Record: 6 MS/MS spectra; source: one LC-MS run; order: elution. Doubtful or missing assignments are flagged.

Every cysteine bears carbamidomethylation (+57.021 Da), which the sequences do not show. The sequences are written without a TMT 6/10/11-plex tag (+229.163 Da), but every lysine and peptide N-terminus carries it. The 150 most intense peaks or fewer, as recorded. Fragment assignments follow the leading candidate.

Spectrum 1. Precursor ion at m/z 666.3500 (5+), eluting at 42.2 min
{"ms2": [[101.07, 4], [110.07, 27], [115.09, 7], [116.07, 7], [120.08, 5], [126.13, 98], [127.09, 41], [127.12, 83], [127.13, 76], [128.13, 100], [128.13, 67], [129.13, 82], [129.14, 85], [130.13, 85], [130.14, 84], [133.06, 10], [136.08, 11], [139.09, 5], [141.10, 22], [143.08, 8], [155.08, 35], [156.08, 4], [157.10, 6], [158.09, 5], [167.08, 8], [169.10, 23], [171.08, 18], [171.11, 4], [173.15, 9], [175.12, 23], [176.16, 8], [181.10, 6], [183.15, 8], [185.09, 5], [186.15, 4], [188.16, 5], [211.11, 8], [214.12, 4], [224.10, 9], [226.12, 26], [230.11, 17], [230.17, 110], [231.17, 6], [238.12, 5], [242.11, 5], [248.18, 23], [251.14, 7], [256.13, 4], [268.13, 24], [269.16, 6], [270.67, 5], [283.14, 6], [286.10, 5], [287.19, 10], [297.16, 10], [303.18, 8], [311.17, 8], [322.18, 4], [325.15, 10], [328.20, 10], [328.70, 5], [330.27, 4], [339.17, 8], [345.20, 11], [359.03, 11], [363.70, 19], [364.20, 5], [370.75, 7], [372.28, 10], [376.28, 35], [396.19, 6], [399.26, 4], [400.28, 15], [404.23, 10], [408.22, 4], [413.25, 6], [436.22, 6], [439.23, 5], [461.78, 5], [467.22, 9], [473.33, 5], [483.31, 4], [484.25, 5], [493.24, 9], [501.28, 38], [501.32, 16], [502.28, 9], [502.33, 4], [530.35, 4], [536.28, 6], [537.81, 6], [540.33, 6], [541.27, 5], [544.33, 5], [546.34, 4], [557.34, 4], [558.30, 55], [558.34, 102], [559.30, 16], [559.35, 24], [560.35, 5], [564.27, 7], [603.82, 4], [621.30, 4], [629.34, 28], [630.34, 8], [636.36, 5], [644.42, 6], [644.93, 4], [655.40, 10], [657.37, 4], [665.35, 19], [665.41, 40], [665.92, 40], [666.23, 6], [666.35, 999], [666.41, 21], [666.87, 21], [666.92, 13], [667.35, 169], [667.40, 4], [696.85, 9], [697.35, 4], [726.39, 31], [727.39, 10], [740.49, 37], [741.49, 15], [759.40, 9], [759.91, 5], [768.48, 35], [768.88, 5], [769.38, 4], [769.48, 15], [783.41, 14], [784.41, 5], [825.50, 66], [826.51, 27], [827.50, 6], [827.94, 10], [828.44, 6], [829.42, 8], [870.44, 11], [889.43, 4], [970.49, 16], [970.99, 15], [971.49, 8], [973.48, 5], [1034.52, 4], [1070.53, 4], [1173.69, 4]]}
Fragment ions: 175.12 -> y1 +R, 303.18 -> y3 +GA, 404.23 -> y4 +T, 501.28 -> y5 +P, 251.14 -> y5++, 558.30 -> y6 +G, 629.34 -> y7 +A, 726.39 -> y8 +P, 363.70 -> y8++, 783.41 -> y9 +G, 870.44 -> y10 +S, 484.25 -> y11++ +P, 827.94 -> y16++, 970.49 -> y19++ +P(ox)GD, 1034.52 -> y21++ +GA, 287.19 -> b1 +G, 400.28 -> b2 +L, 501.32 -> b3 +T, 558.34 -> b4 +G, 655.40 -> b5 +P, 768.48 -> b6 +I, 825.50 -> b7 +G, 158.09 -> y1-NH3, 541.27 -> y6-NH3, 483.31 -> b3-H2O, 540.33 -> b4-H2O, 372.28 -> a2, 473.33 -> a3, 530.35 -> a4, 740.49 -> a6, 666.35 -> prec^5, 127.09 -> internal-GP-CO, 141.10 -> internal-PA-CO, 143.08 -> internal-P(ox)G-CO, 155.08 -> internal-GP, 157.10 -> internal-AP(ox)-CO, 169.10 -> internal-PA, 171.08 -> internal-P(ox)G, 171.11 -> internal-IG, 185.09 -> internal-AP(ox), 211.11 -> internal-PP(ox), 226.12 -> internal-GPA, 230.11 -> internal-TGA, 238.12 -> internal-TGP-H2O, 242.11 -> internal-GAP(ox), 256.13 -> internal-TGP, 268.13 -> internal-GPP(ox), 283.14 -> internal-GPAG, 286.10 -> internal-P(ox)GD, 297.16 -> internal-PAGA, 325.15 -> internal-GPP(ox)G, 339.17 -> internal-P(ox)GPA, 396.19 -> internal-P(ox)GPAG, 436.22 -> internal-PP(ox)GPA, 467.22 -> internal-P(ox)GPAGA, 493.24 -> internal-PP(ox)GPAG, 544.33 -> internal-KGE, 829.42 -> internal-P(ox)GDKGE, 230.17 -> whole tag, 126.13 -> reporter, 127.12 -> reporter, 127.13 -> reporter, 128.13 -> reporter, 128.13 -> reporter, 129.13 -> reporter, 129.14 -> reporter, 130.13 -> reporter, 130.14 -> reporter, 231.17 -> whole tag isotope, 364.20 -> y8++ isotope, 502.28 -> y5 isotope, 502.33 -> b3 isotope, 559.30 -> y6 isotope, 559.35 -> b4 isotope, 560.35 -> b4 2nd isotope, 630.34 -> y7 isotope, 727.39 -> y8 isotope, 741.49 -> a6 isotope, 769.48 -> b6 isotope, 784.41 -> y9 isotope, 826.51 -> b7 isotope, 827.50 -> b7 2nd isotope, 828.44 -> y16++ isotope, 970.99 -> y19++ isotope, 971.49 -> y19++ 2nd isotope
Possible sequences:
1. GLTGPIGPP(ox)GPAGAP(ox)GDKGESGPSGPAGPTGAR - uncertain
Neutral mass: 3326.714 Da

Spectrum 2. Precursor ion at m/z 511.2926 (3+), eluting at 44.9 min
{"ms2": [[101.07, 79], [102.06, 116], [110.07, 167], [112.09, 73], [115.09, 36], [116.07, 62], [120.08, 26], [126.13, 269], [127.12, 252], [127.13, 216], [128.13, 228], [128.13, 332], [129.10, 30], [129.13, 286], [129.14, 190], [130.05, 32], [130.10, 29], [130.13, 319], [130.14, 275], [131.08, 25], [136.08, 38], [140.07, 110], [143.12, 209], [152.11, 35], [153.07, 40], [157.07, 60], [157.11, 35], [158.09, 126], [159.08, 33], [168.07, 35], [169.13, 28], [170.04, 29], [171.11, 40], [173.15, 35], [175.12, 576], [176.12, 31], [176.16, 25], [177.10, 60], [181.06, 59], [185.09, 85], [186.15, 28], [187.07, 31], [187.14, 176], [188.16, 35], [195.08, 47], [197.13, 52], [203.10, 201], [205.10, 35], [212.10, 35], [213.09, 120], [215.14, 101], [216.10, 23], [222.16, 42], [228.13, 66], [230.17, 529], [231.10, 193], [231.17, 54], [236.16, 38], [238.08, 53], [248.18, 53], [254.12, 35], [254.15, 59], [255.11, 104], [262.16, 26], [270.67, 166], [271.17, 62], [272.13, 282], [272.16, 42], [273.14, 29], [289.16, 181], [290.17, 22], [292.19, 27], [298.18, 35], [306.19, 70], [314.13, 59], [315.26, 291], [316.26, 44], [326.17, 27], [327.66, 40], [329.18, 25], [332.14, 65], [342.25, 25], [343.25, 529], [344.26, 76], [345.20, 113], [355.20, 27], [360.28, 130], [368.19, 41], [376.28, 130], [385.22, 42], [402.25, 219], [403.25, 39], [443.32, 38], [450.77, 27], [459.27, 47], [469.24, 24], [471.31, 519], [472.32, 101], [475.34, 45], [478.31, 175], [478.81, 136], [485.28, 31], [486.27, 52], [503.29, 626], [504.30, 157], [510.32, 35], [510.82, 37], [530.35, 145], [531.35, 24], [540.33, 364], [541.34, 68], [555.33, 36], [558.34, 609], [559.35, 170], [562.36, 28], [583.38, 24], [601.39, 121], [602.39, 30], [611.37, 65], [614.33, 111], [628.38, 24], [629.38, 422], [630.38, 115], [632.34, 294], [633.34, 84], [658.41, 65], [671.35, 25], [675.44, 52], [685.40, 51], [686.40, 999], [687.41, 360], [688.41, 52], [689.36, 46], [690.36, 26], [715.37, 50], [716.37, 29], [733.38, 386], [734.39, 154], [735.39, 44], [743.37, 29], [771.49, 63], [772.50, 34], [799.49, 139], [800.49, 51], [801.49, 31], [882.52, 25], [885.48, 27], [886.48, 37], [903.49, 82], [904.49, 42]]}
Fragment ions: 175.12 -> y1 +R, 289.16 -> y2 +N, 402.25 -> y3 +L, 503.29 -> y4 +T, 632.34 -> y5 +E, 733.38 -> y6 +T, 903.49 -> y8 +GL, 343.25 -> b1 +I, 471.31 -> b2 +Q, 558.34 -> b3 +S, 629.38 -> b4 +A, 686.40 -> b5 +G, 799.49 -> b6 +L, 157.11 -> y1-H2O, 158.09 -> y1-NH3, 272.13 -> y2-NH3, 385.22 -> y3-NH3, 485.28 -> y4-H2O, 486.27 -> y4-NH3, 614.33 -> y5-H2O, 715.37 -> y6-H2O, 885.48 -> y8-H2O, 540.33 -> b3-H2O, 611.37 -> b4-H2O, 882.52 -> b7-H2O, 315.26 -> a1, 443.32 -> a2, 530.35 -> a3, 601.39 -> a4, 658.41 -> a5, 771.49 -> a6, 131.08 -> internal-SA-CO, 143.12 -> internal-GL-CO, 159.08 -> internal-SA, 171.11 -> internal-GL, 187.14 -> internal-LT-CO, 197.13 -> internal-LT-H2O, 203.10 -> internal-TE-CO, 213.09 -> internal-TE-H2O, 215.14 -> internal-LT, 216.10 -> internal-QS, 228.13 -> internal-LN, 231.10 -> internal-TE, 254.15 -> internal-GLT-H2O, 272.16 -> internal-GLT, 314.13 -> internal-TET-H2O, 329.18 -> internal-TLN, 332.14 -> internal-TET, 101.07 -> Q immonium, 102.06 -> E immonium, 112.09 -> R-NH3 immonium, 230.17 -> whole tag, 126.13 -> reporter, 127.12 -> reporter, 127.13 -> reporter, 128.13 -> reporter, 128.13 -> reporter, 129.13 -> reporter, 129.14 -> reporter, 130.13 -> reporter, 130.14 -> reporter, 176.12 -> y1 isotope, 231.17 -> whole tag isotope, 273.14 -> y2-NH3 isotope, 290.17 -> y2 isotope, 316.26 -> a1 isotope, 344.26 -> b1 isotope, 403.25 -> y3 isotope, 472.32 -> b2 isotope, 504.30 -> y4 isotope, 531.35 -> a3 isotope, 541.34 -> b3-H2O isotope, 559.35 -> b3 isotope, 602.39 -> a4 isotope, 630.38 -> b4 isotope, 633.34 -> y5 isotope, 687.41 -> b5 isotope, 688.41 -> b5 2nd isotope, 716.37 -> y6-H2O isotope, 734.39 -> y6 isotope, 735.39 -> y6 2nd isotope, 772.50 -> a6 isotope, 800.49 -> b6 isotope, 801.49 -> b6 2nd isotope, 904.49 -> y8 isotope
Possible sequences:
1. IQSAGLTETLNR - secure
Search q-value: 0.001
Protein match: Transforming growth factor-beta-induced protein ig-h3 (TGFBI, Q15582)
Neutral mass: 1530.856 Da
Specificity: one end was not made by the enzyme

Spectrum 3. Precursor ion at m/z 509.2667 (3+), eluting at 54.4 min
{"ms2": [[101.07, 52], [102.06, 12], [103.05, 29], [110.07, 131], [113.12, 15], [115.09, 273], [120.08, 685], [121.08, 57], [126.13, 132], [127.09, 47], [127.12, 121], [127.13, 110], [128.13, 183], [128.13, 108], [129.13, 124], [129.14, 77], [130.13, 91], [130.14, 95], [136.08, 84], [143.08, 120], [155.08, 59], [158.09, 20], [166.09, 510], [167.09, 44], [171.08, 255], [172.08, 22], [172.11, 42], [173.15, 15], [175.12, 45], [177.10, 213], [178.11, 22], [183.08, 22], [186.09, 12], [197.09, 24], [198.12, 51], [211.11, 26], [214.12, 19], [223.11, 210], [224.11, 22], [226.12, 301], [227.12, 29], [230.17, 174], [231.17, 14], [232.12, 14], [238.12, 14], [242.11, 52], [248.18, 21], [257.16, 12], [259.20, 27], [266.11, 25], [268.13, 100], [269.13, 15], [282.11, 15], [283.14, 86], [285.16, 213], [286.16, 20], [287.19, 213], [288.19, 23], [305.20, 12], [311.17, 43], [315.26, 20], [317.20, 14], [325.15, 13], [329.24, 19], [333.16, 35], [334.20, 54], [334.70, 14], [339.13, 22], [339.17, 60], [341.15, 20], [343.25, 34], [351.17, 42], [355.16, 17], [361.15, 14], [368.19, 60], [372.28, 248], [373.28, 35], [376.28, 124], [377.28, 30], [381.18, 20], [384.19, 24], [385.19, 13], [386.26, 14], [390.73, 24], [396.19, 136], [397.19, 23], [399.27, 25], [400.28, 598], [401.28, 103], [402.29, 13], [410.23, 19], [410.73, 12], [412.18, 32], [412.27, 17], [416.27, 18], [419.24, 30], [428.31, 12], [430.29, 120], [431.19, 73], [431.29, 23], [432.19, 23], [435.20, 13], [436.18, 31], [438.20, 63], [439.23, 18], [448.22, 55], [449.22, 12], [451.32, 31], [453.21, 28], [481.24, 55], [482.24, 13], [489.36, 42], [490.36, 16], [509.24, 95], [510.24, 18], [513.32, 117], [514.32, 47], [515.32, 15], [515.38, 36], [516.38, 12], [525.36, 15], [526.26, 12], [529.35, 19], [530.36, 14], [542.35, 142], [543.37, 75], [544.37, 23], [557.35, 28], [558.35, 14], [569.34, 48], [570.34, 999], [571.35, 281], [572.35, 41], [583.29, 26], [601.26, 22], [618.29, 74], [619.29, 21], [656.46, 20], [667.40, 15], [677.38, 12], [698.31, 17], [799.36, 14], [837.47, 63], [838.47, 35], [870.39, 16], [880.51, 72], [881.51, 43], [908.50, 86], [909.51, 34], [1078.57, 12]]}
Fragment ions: 175.12 -> y1 +R, 448.22 -> y4 +GES, 287.19 -> b1 +G, 400.28 -> b2 +L, 513.32 -> b3 +P(ox), 570.34 -> b4 +G, 667.40 -> b5 +P, 837.47 -> b7 +P(ox)G, 1078.57 -> b9 +P(ox)Q, 158.09 -> y1-NH3, 431.19 -> y4-NH3, 259.20 -> a1, 372.28 -> a2, 542.35 -> a4, 268.13 -> internal-P(ox)GP, 325.15 -> internal-GPP(ox)G, 381.18 -> internal-P(ox)GPP(ox), 412.18 -> internal-P(ox)GP(ox)Q, 438.20 -> internal-P(ox)GPP(ox)G, 509.24 -> internal-PP(ox)GP(ox)Q, 101.07 -> Q immonium, 102.06 -> E immonium, 230.17 -> whole tag, 126.13 -> reporter, 127.12 -> reporter, 127.13 -> reporter, 128.13 -> reporter, 128.13 -> reporter, 129.13 -> reporter, 129.14 -> reporter, 130.13 -> reporter, 130.14 -> reporter, 231.17 -> whole tag isotope, 269.13 -> internal-P(ox)GP isotope, 288.19 -> b1 isotope, 373.28 -> a2 isotope, 401.28 -> b2 isotope, 432.19 -> y4-NH3 isotope, 449.22 -> y4 isotope, 510.24 -> internal-PP(ox)GP(ox)Q isotope, 571.35 -> b4 isotope, 572.35 -> b4 2nd isotope, 838.47 -> b7 isotope
Possible sequences:
1. GLP(ox)GPP(ox)GP(ox)QGESR - uncertain
Neutral mass: 1524.778 Da

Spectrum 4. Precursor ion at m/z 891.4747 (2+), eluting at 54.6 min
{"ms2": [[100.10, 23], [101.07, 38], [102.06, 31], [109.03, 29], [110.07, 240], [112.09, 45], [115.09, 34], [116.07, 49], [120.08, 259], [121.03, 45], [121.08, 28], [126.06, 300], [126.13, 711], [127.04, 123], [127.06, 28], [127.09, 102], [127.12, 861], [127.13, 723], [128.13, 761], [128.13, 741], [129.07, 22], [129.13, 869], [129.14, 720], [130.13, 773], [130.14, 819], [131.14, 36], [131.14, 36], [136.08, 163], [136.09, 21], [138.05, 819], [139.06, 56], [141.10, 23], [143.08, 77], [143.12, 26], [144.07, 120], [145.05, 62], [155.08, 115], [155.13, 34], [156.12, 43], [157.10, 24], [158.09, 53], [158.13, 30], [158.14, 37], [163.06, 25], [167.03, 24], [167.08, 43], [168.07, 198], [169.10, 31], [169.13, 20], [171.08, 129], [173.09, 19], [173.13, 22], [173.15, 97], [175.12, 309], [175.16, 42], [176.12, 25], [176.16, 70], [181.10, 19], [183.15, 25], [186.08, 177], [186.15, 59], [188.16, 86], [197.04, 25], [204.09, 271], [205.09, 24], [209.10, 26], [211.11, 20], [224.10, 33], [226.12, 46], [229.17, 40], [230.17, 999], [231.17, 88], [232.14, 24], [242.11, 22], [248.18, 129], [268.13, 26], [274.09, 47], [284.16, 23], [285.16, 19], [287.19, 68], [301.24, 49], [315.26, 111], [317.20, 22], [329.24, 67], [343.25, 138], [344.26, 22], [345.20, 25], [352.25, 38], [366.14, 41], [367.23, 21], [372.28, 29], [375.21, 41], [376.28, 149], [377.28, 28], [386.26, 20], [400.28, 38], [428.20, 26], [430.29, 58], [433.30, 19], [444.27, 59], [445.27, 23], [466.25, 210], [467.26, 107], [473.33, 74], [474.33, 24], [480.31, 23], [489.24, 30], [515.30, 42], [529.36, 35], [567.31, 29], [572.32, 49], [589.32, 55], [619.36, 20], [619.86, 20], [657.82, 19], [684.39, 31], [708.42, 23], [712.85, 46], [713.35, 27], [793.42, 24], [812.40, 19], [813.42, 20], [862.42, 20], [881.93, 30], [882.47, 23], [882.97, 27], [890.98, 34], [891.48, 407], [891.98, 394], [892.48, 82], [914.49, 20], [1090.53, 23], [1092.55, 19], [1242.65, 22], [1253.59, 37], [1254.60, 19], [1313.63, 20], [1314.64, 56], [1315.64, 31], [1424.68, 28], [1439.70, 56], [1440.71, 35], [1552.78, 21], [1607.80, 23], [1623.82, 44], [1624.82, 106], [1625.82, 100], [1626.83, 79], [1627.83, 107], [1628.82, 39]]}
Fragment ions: 376.28 -> y1 +K, 433.30 -> y2 +G, 1090.53 -> y8, 1253.59 -> y9 +Y, 1439.70 -> y11 +SV, 343.25 -> b1 +I, 430.29 -> b2 +S, 529.36 -> b3 +V, 315.26 -> a1, 882.47 -> prec-H2O++, 891.48 -> prec++, 136.08 -> Y immonium, 230.17 -> whole tag, 126.13 -> reporter, 127.12 -> reporter, 127.13 -> reporter, 128.13 -> reporter, 128.13 -> reporter, 129.13 -> reporter, 129.14 -> reporter, 130.13 -> reporter, 130.14 -> reporter, 131.14 -> reporter, 131.14 -> reporter, 231.17 -> whole tag isotope, 344.26 -> b1 isotope, 377.28 -> y1 isotope, 882.97 -> prec-H2O++ isotope, 891.98 -> prec++ isotope, 892.48 -> prec++ 2nd isotope, 1254.60 -> y9 isotope, 1440.71 -> y11 isotope
Possible sequences:
1. ISVYYNEATGGK plus a sodium ion in place of a proton (+21.982 Da), site not determined - outside chance
Neutral mass: 1780.935 Da

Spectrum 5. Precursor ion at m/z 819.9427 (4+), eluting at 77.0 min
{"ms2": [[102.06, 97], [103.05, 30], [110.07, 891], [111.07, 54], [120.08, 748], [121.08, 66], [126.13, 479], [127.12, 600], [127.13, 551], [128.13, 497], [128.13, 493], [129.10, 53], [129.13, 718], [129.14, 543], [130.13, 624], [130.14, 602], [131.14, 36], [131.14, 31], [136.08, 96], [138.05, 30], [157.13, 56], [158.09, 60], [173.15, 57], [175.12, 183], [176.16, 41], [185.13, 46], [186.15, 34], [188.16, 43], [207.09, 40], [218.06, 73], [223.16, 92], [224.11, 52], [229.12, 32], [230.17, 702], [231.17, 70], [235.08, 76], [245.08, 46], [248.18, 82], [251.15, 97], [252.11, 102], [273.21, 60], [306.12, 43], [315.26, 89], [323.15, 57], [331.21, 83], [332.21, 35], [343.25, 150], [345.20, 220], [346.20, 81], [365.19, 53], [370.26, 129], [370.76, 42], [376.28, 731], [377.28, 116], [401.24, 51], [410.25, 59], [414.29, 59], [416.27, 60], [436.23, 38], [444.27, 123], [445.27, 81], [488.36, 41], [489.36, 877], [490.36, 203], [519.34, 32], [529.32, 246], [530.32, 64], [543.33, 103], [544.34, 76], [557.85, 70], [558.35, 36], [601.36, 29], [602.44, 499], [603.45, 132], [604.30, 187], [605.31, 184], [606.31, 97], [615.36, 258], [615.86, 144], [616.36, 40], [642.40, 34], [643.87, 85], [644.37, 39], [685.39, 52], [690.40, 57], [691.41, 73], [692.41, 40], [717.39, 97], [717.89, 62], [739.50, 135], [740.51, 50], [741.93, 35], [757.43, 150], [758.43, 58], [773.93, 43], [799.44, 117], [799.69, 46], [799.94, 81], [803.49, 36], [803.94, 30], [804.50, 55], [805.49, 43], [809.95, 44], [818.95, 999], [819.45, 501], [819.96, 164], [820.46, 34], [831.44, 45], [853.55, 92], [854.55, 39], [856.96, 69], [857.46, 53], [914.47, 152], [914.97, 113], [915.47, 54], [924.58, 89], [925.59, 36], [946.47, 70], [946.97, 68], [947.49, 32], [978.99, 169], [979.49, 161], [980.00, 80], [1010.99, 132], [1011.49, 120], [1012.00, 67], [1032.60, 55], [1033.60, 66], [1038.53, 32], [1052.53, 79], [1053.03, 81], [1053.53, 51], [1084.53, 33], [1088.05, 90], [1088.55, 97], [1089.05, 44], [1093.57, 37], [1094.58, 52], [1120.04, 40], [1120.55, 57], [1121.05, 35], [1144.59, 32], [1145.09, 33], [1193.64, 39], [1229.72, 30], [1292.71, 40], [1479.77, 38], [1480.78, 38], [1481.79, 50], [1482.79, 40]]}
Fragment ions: 376.28 -> y1 +K, 489.36 -> y2 +I, 602.44 -> y3 +L, 739.50 -> y4 +H, 370.26 -> y4++, 853.55 -> y5 +N, 924.58 -> y6 +A, 519.34 -> y7++ +L, 343.25 -> b1 +L, 414.29 -> b2 +A, 529.32 -> b3 +D, 642.40 -> b4 +I, 757.43 -> b5 +D, 557.85 -> b6++ +K, 1229.72 -> b7 +D, 615.36 -> b7++, 643.87 -> b8++ +G, 717.39 -> b9++ +M(ox), 773.93 -> b10++ +L, 831.44 -> b11++ +D, 946.47 -> b13++ +DD, 1010.99 -> b14++ +E, 1084.53 -> b15++ +F, 1120.04 -> b16++ +A, 315.26 -> a1, 157.13 -> internal-AL-CO, 185.13 -> internal-AL, 223.16 -> internal-HL-CO, 224.11 -> internal-NH-CO, 229.12 -> internal-DI, 245.08 -> internal-DE, 251.15 -> internal-HL, 252.11 -> internal-NH, 323.15 -> internal-ANH, 365.19 -> internal-NHL, 436.23 -> internal-LANH, 102.06 -> E immonium, 110.07 -> H immonium, 120.08 -> F immonium, 230.17 -> whole tag, 126.13 -> reporter, 127.12 -> reporter, 127.13 -> reporter, 128.13 -> reporter, 128.13 -> reporter, 129.13 -> reporter, 129.14 -> reporter, 130.13 -> reporter, 130.14 -> reporter, 131.14 -> reporter, 131.14 -> reporter, 111.07 -> H immonium isotope, 121.08 -> F immonium isotope, 231.17 -> whole tag isotope, 370.76 -> y4++ isotope, 377.28 -> y1 isotope, 490.36 -> y2 isotope, 530.32 -> b3 isotope, 558.35 -> b6++ isotope, 603.45 -> y3 isotope, 615.86 -> b7++ isotope, 616.36 -> b7++ 2nd isotope, 644.37 -> b8++ isotope, 717.89 -> b9++ isotope, 740.51 -> y4 isotope, 758.43 -> b5 isotope, 854.55 -> y5 isotope, 925.59 -> y6 isotope, 946.97 -> b13++ isotope, 1011.49 -> b14++ isotope, 1012.00 -> b14++ 2nd isotope, 1120.55 -> b16++ isotope, 1121.05 -> b16++ 2nd isotope
Possible sequences:
1. LADIDKDGM(ox)LDDDEFALANHLIK picked at isotope +1 - secure
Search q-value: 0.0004
Protein match: EH domain-containing protein 3 (EHD3, Q9NZN3)
Neutral mass: 3275.742 Da (M+1 peak)

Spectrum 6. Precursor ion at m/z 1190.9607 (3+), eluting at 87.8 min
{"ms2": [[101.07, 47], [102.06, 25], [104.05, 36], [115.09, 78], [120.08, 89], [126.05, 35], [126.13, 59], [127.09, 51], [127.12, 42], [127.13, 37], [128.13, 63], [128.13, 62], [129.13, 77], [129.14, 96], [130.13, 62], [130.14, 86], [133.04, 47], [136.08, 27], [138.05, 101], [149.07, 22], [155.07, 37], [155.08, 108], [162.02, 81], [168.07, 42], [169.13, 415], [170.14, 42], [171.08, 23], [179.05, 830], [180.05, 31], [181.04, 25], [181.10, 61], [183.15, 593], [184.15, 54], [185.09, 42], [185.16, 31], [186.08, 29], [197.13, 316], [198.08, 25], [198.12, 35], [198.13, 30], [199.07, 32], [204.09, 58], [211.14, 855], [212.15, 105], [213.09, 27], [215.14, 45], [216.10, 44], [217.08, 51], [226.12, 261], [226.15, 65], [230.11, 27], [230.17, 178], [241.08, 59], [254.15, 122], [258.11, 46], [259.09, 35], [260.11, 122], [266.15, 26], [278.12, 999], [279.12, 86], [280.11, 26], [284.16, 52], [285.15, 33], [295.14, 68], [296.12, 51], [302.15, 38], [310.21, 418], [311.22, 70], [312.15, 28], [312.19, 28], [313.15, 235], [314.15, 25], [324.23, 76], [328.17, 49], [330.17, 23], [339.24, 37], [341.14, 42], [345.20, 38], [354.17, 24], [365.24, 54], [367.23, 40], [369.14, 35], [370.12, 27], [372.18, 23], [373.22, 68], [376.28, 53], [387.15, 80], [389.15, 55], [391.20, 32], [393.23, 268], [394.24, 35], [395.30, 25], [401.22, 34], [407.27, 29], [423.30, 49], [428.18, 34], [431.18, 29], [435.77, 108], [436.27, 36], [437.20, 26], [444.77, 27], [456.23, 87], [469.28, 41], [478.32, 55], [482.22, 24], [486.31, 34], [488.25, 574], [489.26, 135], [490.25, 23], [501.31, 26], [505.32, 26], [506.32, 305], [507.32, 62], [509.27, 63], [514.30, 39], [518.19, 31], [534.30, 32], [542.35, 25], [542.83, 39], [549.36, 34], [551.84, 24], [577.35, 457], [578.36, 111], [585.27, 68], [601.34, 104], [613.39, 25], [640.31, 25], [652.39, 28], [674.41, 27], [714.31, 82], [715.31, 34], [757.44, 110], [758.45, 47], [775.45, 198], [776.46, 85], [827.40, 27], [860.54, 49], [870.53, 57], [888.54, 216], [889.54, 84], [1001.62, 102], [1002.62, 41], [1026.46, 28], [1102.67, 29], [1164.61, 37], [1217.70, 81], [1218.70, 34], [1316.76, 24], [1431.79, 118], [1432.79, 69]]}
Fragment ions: 179.05 -> y1 +C, 278.12 -> y2 +V, 391.20 -> y3 +I, 488.25 -> y4 +P, 601.34 -> y5 +L, 393.23 -> b1 +Y, 506.32 -> b2 +I, 577.35 -> b3 +A, 674.41 -> b4 +P, 775.45 -> b5 +T, 888.54 -> b6 +I, 1001.62 -> b7 +L, 1102.67 -> b8 +T, 1217.70 -> b9 +D, 1316.76 -> b10 +V, 1431.79 -> b11 +D, 260.11 -> y2-H2O, 757.44 -> b5-H2O, 870.53 -> b6-H2O, 365.24 -> a1, 478.32 -> a2, 549.36 -> a3, 860.54 -> a6, 127.09 -> internal-GP-CO, 155.08 -> internal-GP, 169.13 -> internal-PV-CO, 183.15 -> internal-LP-CO, 185.09 -> internal-SP, 197.13 -> internal-PV, 198.12 -> internal-PQ-CO, 199.07 -> internal-TD-H2O, 211.14 -> internal-LP, 213.09 -> internal-DP, 215.14 -> internal-TI, 216.10 -> internal-QS, 217.08 -> internal-TD, 226.12 -> internal-PQ, 230.11 -> internal-QE-CO, 241.08 -> internal-EE-H2O, 254.15 -> internal-GPV, 258.11 -> internal-QE, 259.09 -> internal-EE, 266.15 -> internal-SPV-H2O, 284.16 -> internal-SPV, 295.14 -> internal-PQS-H2O, 302.15 -> internal-FGP, 310.21 -> internal-PVL, 312.15 -> internal-VDP, 312.19 -> internal-PTI, 313.15 -> internal-PQS, 324.23 -> internal-LPI, 328.17 -> internal-PVM, 330.17 -> internal-LTD, 341.14 -> internal-DPQ, 354.17 -> internal-EEI-H2O, 367.23 -> internal-GPVL, 369.14 -> internal-QEE-H2O, 372.18 -> internal-EEI, 387.15 -> internal-QEE, 389.15 -> internal-MQE, 401.22 -> internal-FGPV, 407.27 -> internal-PVLP, 423.30 -> internal-VLPI, 428.18 -> internal-DPQS, 431.18 -> internal-TDVD, 456.23 -> internal-PVMQ, 509.27 -> internal-PQSPV, 518.19 -> internal-MQEE, 585.27 -> internal-PVMQE, 640.31 -> internal-PQSPVM, 714.31 -> internal-PVMQEE, 101.07 -> Q immonium, 102.06 -> E immonium, 104.05 -> M immonium, 120.08 -> F immonium, 133.04 -> C(cam) immonium, 136.08 -> Y immonium, 230.17 -> whole tag, 126.13 -> reporter, 127.12 -> reporter, 127.13 -> reporter, 128.13 -> reporter, 128.13 -> reporter, 129.13 -> reporter, 129.14 -> reporter, 130.13 -> reporter, 130.14 -> reporter, 170.14 -> internal-PV-CO isotope, 180.05 -> y1 isotope, 184.15 -> internal-LP-CO isotope, 198.13 -> internal-PV isotope, 212.15 -> internal-LP isotope, 279.12 -> y2 isotope, 311.22 -> internal-PVL isotope, 314.15 -> internal-PQS isotope, 394.24 -> b1 isotope, 489.26 -> y4 isotope, 507.32 -> b2 isotope, 578.36 -> b3 isotope, 715.31 -> internal-PVMQEE isotope, 758.45 -> b5-H2O isotope, 776.46 -> b5 isotope, 889.54 -> b6 isotope, 1002.62 -> b7 isotope, 1218.70 -> b9 isotope, 1432.79 -> b11 isotope
Possible sequences:
1. YIAPTILTDVDPQSPVMQEEIFGPVLPIVC - secure
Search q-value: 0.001
Protein match: Aldehyde dehydrogenase, dimeric NADP-preferring (ALDH3A1, P30838)
Neutral mass: 3569.860 Da
Specificity: one end was not made by the enzyme

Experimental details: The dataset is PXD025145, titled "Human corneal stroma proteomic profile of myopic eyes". Organism of origin: Homo sapiens. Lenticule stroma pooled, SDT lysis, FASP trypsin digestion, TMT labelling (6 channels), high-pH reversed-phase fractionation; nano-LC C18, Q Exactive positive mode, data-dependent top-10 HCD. Recorded for this sample: run type: fraction series; material: corneal stroma tissue (surgical lenticule); clinical group: myopia; tmt channels: low myopia (3 pools) and high myopia (3 pools); fraction: fraction 8. Protein digestion was performed with trypsin. Run on Q Exactive, fragmented with HCD.